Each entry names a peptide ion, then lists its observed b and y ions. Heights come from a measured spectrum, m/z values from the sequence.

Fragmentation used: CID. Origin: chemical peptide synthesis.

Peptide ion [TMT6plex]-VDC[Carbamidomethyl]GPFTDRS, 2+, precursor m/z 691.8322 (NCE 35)
262.151 28 y2
329.239 14 b1
377.178 2 y3
444.266 100 b2
478.226 3 y4
604.296 11 b3
625.294 12 y5
639.311 54 b9++
661.318 34 b4
722.347 5 y6
758.370 2 b5
779.368 9 y7
905.439 20 b6
939.399 81 y8
1006.487 6 b7
1054.426 20 y9
1121.513 52 b8

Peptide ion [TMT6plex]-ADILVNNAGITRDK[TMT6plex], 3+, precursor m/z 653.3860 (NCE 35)
301.207 7 b1
374.729 3 y4++
376.276 37 y1
416.234 48 b2
431.271 1 y5++
459.782 4 y6++
491.303 13 y2
495.301 7 y7++
529.318 19 b3
552.322 6 y8++
609.344 12 y9++
642.402 33 b4
658.878 7 y10++
715.420 28 y11++
734.428 12 b12++
741.471 24 b5
748.451 4 y4
771.962 100 y12++
791.941 55 b13++
829.475 28 y13++
855.514 9 b6
861.536 1 y5
918.557 7 y6
969.557 4 b7
989.594 3 y7
1040.594 3 b8
1097.615 7 b9
1103.637 1 y8
1210.699 3 b10
1217.680 4 y9
1316.748 1 y10
1429.832 1 y11

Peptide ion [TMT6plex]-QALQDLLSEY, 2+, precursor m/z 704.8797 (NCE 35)
311.124 19 y2
398.156 81 y3
429.266 12 b2
511.240 31 y4
542.350 56 b3
624.324 31 y5
670.409 25 b4
739.351 6 y6
785.435 25 b5
898.520 56 b6
1011.604 100 b7
1098.636 25 b8

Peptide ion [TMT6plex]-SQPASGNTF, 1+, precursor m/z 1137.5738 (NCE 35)
317.202 2 b1
445.261 90 b2
525.230 4 y5
542.314 9 b3
596.267 3 y6
613.351 60 b4
693.320 99 y7
700.383 54 b5
757.404 30 b6
821.379 10 y8
871.447 96 b7
972.495 100 b8

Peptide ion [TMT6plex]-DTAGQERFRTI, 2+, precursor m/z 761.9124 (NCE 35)
345.197 8 b1
389.251 1 y3
446.245 1 b2
494.256 1 b7++
517.282 2 b3
536.319 3 y4
567.791 5 b8++
574.303 1 b4
589.817 100 y10++
645.841 11 b9++
692.420 9 y5
696.365 8 b10++
702.362 3 b5
831.405 10 b6
987.506 2 b7
1134.574 1 b8
1178.628 7 y10

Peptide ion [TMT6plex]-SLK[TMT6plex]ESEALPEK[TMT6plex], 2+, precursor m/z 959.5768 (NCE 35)
317.202 1 b1
376.276 32 y1
430.286 2 b2
505.318 3 y2
566.834 5 b6++
602.371 100 y3
658.895 6 b8++
707.421 1 b9++
715.455 15 y4
744.937 4 y9++
771.943 3 b10++
786.492 19 y5
787.544 20 b3
801.479 6 y10++
915.535 9 y6
916.587 21 b4
1002.567 17 y7
1003.619 11 b5
1131.609 11 y8
1132.661 33 b6
1203.698 41 b7
1316.783 79 b8
1488.867 3 y9
1542.878 13 b10
1601.951 2 y10

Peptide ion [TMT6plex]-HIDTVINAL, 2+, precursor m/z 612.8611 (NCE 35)
317.182 3 y3
398.232 4 b5++
430.266 3 y4
454.774 8 b6++
511.795 49 b7++
547.314 100 b8++
595.340 5 b3
696.388 1 b4
795.456 11 b5
908.540 14 b6

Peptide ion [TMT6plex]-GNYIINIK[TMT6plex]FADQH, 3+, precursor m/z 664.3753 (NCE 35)
284.135 2 y2
399.162 3 y3
401.235 2 b2
470.199 3 y4
487.766 2 y6++
544.309 3 y7++
564.298 9 b3
601.330 6 y8++
617.268 9 y5
657.872 2 y9++
677.382 7 b4
687.929 29 b8++
761.463 14 b9++
790.466 5 b5
795.946 2 y11++
796.982 20 b10++
852.967 1 y12++
854.495 100 b11++
904.509 10 b6
918.525 72 b12++
974.526 3 y6
1017.593 2 b7

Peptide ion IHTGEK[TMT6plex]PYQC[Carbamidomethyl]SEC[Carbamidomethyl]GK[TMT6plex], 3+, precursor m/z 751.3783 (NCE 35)
251.150 15 b2
352.198 6 b3
376.276 7 y1
409.219 2 b4
433.297 9 y2
448.264 7 b6++
496.790 2 b7++
538.262 4 b5
549.250 4 y7++
578.322 2 b8++
593.328 22 y3
630.781 4 y8++
642.351 13 b9++
679.308 17 y9++
722.370 19 y4
765.882 6 b11++
809.402 11 y5
830.404 13 b12++
857.936 17 y10++
895.520 11 b6
910.419 7 b13++
922.458 13 y11++
938.930 7 b14++
950.969 78 y12++
969.433 13 y6
992.573 37 b7
1001.492 100 y13++
1097.492 6 y7
1260.555 2 y8
1357.608 11 y9

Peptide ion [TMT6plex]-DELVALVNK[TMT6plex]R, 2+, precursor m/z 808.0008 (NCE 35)
345.197 66 b1
429.790 11 y5++
465.308 5 y6++
474.240 57 b2
514.843 8 y7++
532.377 7 y2
571.385 26 y8++
587.324 72 b3
635.906 100 y9++
646.420 35 y3
686.392 64 b4
720.945 43 b9++
745.488 41 y4
757.429 70 b5
858.572 31 y5
870.513 27 b6
929.609 69 y6
969.582 18 b7
1028.678 47 y7
1083.625 7 b8
1141.762 34 y8
1270.804 35 y9
1440.883 26 b9

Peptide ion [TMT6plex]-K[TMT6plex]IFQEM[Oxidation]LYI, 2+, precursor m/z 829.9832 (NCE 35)
488.323 2 b4++
552.845 17 b5++
587.428 4 b1
626.362 39 b6++
682.904 91 b7++
700.512 9 b2
764.436 100 b8++
812.386 17 y6
847.581 4 b3
975.639 4 b4
1104.682 4 b5

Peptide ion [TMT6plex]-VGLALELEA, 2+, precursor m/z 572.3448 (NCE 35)
219.098 13 y2
332.182 20 y3
461.224 20 y4
499.344 20 b3
683.465 47 b5
812.508 87 b6
925.592 100 b7